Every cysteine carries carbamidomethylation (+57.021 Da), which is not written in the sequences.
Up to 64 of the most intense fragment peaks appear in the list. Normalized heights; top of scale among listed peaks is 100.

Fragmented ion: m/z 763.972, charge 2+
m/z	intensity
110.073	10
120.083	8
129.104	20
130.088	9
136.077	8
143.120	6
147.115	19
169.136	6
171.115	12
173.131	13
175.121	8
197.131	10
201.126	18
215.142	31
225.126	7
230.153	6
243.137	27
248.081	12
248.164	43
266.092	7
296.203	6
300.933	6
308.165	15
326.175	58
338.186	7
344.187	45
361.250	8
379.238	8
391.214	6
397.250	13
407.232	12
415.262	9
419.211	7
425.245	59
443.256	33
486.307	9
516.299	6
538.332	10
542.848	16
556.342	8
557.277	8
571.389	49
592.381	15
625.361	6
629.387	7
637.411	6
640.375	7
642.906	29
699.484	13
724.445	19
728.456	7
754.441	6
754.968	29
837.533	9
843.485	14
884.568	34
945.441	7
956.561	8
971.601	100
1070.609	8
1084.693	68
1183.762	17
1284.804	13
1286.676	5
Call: ELTVISGQKPLITK (confident)
Calculated mass: 1525.9079 Da
Bonds covered: 10 of 13
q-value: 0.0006
Observed mass: 1525.929 Da
Specificity: one end was not made by the enzyme
Identified fragments: 147.115: y1, 248.164: y2, 361.250: y3, 571.389: y5, 699.484: y6, 884.568: y8, 971.601: y9, 486.307: y9++, 1084.693: y10, 542.848: y10++, 1183.762: y11, 592.381: y11++, 1284.804: y12, 642.906: y12++, 243.137: b2, 344.187: b3, 443.256: b4, 556.342: b5, 956.561: b9, 129.104: y1-H2O, 130.088: y1-NH3, 230.153: y2-H2O, 225.126: b2-H2O, 326.175: b3-H2O, 425.245: b4-H2O, 538.332: b5-H2O, 625.361: b6-H2O, 215.142: a2, 415.262: a4, 754.968: prec-H2O++, 173.131: int TV-CO, 201.126: int TV

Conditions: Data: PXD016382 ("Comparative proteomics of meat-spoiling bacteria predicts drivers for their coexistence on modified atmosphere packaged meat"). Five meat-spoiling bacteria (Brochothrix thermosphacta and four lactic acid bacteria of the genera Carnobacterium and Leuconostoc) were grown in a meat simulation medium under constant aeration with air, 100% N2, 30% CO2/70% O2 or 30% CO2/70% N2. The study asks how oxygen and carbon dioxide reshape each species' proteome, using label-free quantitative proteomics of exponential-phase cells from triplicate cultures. Sample details: material: bacterial cells; medium: meat simulation medium; time: exponential growth phase. Protein cleavage by trypsin. Acquired on Q Exactive HF-X with HCD.